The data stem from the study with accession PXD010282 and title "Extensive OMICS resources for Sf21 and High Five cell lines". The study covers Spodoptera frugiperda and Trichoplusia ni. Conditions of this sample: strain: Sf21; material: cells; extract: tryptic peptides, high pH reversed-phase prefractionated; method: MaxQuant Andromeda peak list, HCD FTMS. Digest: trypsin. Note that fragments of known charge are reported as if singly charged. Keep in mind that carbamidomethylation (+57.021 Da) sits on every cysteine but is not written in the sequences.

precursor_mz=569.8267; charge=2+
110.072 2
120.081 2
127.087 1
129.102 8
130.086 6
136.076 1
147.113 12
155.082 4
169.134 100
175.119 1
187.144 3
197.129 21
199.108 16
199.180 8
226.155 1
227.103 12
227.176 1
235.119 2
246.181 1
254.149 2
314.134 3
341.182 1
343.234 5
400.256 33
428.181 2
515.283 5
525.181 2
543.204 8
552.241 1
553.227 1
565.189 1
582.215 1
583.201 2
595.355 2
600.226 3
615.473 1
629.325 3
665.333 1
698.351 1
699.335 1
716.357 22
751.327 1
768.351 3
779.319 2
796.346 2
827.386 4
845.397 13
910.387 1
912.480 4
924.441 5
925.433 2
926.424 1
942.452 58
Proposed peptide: IISETPHLTK
Conf.: 90%
Close rivals: -
Mods: none; Formula: C51H87N13O16; Monoisotopic mass: 1137.6394 Da; Precursor mass error: -0.5 ppm; Backbone bonds with an ion: 3 of 9; Order not fixed by the main ion series: S3-T5, P6-T9
Marked peaks:
110.072  H immonium
129.102  y1-H2O
130.086  y1-NH3
147.113  y1
199.180  a2
227.176  b2
343.234  y3-H2O
595.355  y5
912.480  y8